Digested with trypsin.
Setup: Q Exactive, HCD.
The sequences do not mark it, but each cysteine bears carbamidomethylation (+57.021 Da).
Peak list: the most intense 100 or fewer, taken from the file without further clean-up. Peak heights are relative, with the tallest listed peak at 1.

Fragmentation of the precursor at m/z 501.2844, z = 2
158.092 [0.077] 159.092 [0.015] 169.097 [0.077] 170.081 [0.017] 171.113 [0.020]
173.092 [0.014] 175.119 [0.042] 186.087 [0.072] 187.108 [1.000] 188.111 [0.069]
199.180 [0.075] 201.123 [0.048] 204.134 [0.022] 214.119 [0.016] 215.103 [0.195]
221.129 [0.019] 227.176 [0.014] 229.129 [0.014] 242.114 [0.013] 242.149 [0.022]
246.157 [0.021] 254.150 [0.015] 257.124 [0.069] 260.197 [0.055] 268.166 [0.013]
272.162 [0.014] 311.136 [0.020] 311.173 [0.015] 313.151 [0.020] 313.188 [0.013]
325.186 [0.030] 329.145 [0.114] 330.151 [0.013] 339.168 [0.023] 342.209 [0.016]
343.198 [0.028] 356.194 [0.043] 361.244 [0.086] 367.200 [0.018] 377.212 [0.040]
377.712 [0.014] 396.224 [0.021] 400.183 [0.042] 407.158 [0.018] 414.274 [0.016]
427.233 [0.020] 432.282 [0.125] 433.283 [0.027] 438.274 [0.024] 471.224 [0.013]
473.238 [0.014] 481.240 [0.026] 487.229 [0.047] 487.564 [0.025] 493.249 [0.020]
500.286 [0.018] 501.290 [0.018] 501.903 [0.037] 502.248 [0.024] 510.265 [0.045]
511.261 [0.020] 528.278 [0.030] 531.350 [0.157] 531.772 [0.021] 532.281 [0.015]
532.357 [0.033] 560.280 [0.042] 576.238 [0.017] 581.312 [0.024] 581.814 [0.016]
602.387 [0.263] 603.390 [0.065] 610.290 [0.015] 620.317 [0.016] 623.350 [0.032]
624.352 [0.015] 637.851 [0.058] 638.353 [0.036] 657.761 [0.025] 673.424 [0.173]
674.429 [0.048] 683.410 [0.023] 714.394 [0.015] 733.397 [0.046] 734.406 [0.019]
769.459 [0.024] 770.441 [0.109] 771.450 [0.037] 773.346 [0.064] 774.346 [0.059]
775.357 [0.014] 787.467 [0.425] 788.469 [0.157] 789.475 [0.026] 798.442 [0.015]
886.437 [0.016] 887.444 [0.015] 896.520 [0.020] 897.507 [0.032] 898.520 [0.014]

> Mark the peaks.
260.20 = y2 +IK; 361.24 = y3 +T; 432.28 = y4 +A; 531.35 = y5 +V; 602.39 = y6 +A; 673.42 = y7 +A; 787.47 = y8 +N; 215.10 = b2 +DV; 329.15 = b3 +N; 400.18 = b4 +A; 471.22 = b5 +A; 414.27 = y4-H2O; 769.46 = y8-H2O; 770.44 = y8-NH3; 311.14 = b3-H2O; 187.11 = a2; 158.09 = internal NA-CO; 171.11 = internal AV; 173.09 = internal AT; 186.09 = internal NA; 214.12 = internal VN; 242.15 = internal AAV; 254.15 = internal VAT-H2O; 257.12 = internal NAA; 272.16 = internal VAT; 313.19 = internal AAVA; 343.20 = internal AVAT; 356.19 = internal VNAA; 188.11 = a2 13C; 330.15 = b3 13C; 433.28 = y4 13C; 532.36 = y5 13C; 603.39 = y6 13C; 674.43 = y7 13C; 771.45 = y8-NH3 13C; 788.47 = y8 13C; 789.48 = y8 13C2

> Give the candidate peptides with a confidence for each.
DVNAAVATIK
Confidence: 0.99

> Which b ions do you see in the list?
b2, b3, b4 and b5.

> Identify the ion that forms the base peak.
At m/z 187.108 the ion is a2, which denotes the first 2 residues (DV), charge 1+, minus CO.